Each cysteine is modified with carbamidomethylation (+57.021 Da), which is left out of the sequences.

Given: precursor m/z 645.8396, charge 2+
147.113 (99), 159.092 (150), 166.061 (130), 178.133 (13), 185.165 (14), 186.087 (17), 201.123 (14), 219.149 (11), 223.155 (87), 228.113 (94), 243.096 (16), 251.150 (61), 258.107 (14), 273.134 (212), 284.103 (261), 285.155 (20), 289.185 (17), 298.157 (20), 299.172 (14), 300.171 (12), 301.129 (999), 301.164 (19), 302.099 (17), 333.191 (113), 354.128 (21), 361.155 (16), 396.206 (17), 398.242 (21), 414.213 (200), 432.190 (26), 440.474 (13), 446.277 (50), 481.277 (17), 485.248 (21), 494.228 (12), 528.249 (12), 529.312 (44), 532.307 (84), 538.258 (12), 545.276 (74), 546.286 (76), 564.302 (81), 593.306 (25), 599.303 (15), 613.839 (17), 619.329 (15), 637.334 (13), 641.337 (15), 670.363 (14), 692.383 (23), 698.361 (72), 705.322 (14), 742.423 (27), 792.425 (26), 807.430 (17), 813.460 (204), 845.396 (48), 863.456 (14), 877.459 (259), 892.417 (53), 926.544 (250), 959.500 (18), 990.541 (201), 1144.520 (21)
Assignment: YHIANVM(ox)LWK (0.85); else YHIANVM(ox)IWK (0.10)
The I/L forms fit the peaks equally well.
Modifications: oxidation on M7
Precursor mass error: +4.3 ppm
Explained intensity: 76%
Neutral mass: 1289.665 Da
Annotated peaks for the first candidate: 147.113 y1, 333.191 y2, 446.277 y3, 593.306 y4, 692.383 y5, 877.459 y7, 990.541 y8, 564.302 y9++, 301.129 b2, 414.213 b3, 485.248 b4, 698.361 b6, 845.396 b7, 529.312 y4-CH4SO, 742.423 y6-CH4SO, 813.460 y7-CH4SO, 926.544 y8-CH4SO, 532.307 y9-CH4SO++, 396.206 b3-H2O, 273.134 a2, 670.363 a6, 613.839 prec-CH4SO++, 186.087 AN internal, 223.155 HI-CO internal, 251.150 HI internal, 285.155 ANV internal, 299.172 IAN internal, 300.171 LW internal, 361.155 NVM(ox) internal, 398.242 IANV internal, 432.190 ANVM(ox) internal, 159.092 imm. W

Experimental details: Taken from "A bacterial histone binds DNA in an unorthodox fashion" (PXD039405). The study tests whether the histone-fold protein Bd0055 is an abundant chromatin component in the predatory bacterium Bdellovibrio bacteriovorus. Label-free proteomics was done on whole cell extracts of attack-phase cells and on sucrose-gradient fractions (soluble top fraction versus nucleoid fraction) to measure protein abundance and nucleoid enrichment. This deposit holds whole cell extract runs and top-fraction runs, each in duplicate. Recorded for this sample: organism: Bdellovibrio bacteriovorus; material: cells; extract: whole cell extract; method: Q Exactive, HCD, 120 min gradient. Digested with trypsin. The technique used to fragment the peptides was HCD.